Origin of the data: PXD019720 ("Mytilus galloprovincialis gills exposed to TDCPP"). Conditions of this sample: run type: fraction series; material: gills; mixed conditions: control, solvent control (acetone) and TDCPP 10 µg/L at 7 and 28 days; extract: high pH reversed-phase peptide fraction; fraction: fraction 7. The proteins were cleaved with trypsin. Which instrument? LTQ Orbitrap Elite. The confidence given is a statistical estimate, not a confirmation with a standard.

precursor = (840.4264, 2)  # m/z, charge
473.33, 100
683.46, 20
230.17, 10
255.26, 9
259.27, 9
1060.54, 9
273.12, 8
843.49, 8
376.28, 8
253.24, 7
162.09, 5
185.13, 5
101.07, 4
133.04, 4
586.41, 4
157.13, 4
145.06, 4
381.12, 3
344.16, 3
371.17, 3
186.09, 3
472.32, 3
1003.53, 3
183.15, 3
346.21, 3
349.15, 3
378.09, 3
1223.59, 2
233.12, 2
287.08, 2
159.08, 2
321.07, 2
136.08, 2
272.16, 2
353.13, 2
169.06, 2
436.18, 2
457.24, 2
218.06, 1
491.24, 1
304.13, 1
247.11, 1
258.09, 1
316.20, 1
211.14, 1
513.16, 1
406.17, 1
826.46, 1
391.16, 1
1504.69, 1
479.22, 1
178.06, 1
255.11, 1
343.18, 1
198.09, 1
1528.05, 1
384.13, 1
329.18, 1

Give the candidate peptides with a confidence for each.
LASGQYGC(+57.02)C(+57.02)PIPK(+229.16)
Probability: 99%

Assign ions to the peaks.
| m/z | ion |
|---|---|
| 376.28 | y1 +K(+229.16) |
| 473.33 | y2 +P |
| 586.41 | y3 +I |
| 683.46 | y4 +P |
| 843.49 | y5 +C(+57.02) |
| 1003.53 | y6 +C(+57.02) |
| 1060.54 | y7 +G |
| 185.13 | b2 +LA |
| 272.16 | b3 +S |
| 329.18 | b4 +G |
| 457.24 | b5 +Q |
| 826.46 | y5-NH3 |
| 157.13 | a2 |
| 145.06 | internal SG |
| 159.08 | internal AS |
| 183.15 | internal PI-CO |
| 186.09 | internal GQ |
| 211.14 | internal PI |
| 218.06 | internal GC(+57.02) |
| 255.11 | internal SGQ-H2O |
| 258.09 | internal C(+57.02)P |
| 273.12 | internal SGQ |
| 321.07 | internal C(+57.02)C(+57.02) |
| 344.16 | internal ASGQ |
| 349.15 | internal GQY |
| 371.17 | internal C(+57.02)PI |
| 378.09 | internal GC(+57.02)C(+57.02) |
| 381.12 | internal YGC(+57.02) |
| 406.17 | internal GQYG |
| 436.18 | internal SGQY |
| 101.07 | immonium Q |
| 133.04 | immonium C(cam) |
| 136.08 | immonium Y |
| 230.17 | intact tag |

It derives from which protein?
Granulins domain-containing protein (MGAL_10B073416, A0A8B6EV71), residues 385 to 397; number of other genes with the same peptide: 3.

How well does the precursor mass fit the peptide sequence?
theoretical_mz=840.4260; error=+0.5 ppm.

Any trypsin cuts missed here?
None were missed.

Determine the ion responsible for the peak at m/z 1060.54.
The annotation at m/z 1060.54 is y7, which stands for the last 7 residues (GCCPIPK), charge 1+.